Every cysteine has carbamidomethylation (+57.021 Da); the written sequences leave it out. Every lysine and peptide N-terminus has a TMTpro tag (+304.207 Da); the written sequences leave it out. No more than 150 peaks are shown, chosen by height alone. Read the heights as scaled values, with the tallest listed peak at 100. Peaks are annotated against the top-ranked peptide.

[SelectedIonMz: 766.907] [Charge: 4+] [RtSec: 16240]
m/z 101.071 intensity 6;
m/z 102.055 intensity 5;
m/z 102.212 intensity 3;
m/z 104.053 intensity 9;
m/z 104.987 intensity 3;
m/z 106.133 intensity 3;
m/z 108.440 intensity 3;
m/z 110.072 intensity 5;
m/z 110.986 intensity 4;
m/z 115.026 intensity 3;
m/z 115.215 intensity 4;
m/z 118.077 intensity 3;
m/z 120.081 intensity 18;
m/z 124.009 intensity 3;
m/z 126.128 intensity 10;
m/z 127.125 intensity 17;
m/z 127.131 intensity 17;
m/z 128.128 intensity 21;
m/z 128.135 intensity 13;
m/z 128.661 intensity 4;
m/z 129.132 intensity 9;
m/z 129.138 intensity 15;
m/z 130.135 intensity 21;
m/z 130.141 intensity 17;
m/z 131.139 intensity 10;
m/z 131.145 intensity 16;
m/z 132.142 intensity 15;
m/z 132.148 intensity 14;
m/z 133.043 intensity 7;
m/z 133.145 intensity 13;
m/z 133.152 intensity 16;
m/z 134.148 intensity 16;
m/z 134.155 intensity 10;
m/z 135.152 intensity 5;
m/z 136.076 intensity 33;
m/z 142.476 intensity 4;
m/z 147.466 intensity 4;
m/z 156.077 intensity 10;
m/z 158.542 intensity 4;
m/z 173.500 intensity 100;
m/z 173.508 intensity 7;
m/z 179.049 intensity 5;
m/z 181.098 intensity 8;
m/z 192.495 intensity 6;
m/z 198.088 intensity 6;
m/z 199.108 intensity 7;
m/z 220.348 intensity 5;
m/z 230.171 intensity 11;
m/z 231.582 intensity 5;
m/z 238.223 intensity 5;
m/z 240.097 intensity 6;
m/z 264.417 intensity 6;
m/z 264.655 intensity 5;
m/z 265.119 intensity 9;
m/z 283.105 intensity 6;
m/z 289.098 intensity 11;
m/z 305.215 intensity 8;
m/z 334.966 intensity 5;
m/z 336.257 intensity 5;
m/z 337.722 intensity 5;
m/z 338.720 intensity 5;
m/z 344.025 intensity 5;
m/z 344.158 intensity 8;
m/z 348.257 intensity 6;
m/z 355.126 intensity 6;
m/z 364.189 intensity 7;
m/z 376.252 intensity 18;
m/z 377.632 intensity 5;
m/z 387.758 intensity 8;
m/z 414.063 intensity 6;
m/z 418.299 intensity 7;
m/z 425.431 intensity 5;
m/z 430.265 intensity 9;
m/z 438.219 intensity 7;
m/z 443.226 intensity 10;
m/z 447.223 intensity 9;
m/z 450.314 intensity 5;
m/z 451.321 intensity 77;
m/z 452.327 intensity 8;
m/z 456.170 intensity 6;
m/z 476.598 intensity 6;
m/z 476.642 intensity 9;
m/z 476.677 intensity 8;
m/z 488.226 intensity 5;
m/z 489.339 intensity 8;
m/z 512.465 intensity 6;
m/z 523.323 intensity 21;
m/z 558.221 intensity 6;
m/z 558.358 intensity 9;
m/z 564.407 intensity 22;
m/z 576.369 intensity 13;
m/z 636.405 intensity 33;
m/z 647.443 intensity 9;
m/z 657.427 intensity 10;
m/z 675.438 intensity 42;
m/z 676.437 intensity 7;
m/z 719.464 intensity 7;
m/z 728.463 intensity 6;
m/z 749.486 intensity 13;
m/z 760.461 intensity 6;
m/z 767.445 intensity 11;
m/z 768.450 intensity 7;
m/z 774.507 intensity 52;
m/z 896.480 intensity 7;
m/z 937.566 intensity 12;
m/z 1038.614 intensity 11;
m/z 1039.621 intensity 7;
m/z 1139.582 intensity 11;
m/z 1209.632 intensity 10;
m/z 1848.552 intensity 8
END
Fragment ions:
451.321 y1
564.407 y2
749.486 y4
1209.632 y8
376.252 b1
489.339 b2
576.369 b3
675.438 b4
774.507 b5
937.566 b6
1038.614 b7
558.358 b3-H2O
657.427 b4-H2O
348.257 a1
647.443 a4
289.098 int(ACG)
364.189 int(VYT)
447.223 int(TPTF)
101.071 imm(Q)
120.081 imm(F)
133.043 imm(C(cam))
136.076 imm(Y)
305.215 intact tag
126.128 reporter
127.125 reporter
127.131 reporter
128.128 reporter
128.135 reporter
129.132 reporter
129.138 reporter
130.135 reporter
130.141 reporter
131.139 reporter
131.145 reporter
132.142 reporter
132.148 reporter
133.145 reporter
133.152 reporter
134.148 reporter
134.155 reporter
135.152 reporter
452.327 y1 13C
676.437 b4 13C
1039.621 b7 13C
Sequence: ALSVVYTPTFCQLACGQDGQLK, confident
Modified residues: only the fixed ones
Chemical formula: C123[13C]14H220N30[15N]4O40S2
Theoretical neutral mass: 3063.6019 Da
Intensity explained: 56%
From protein: Ribonucleoprotein PTB-binding 1 (Raver1, Q9CW46)
Taxon: Mus musculus
Observed mass: 3063.599 Da
Order taken from the database: P8-A14, C15-D18, G19-Q20

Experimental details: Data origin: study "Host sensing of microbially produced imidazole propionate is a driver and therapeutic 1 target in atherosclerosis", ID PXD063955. The sample was sourced from Mus musculus. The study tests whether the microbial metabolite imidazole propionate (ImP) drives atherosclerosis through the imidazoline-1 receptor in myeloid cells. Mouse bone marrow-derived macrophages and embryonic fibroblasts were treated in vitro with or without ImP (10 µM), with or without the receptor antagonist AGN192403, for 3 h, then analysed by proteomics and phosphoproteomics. Peptides were generated by digestion with trypsin. Fragment spectra were generated by HCD and measured on Orbitrap Fusion.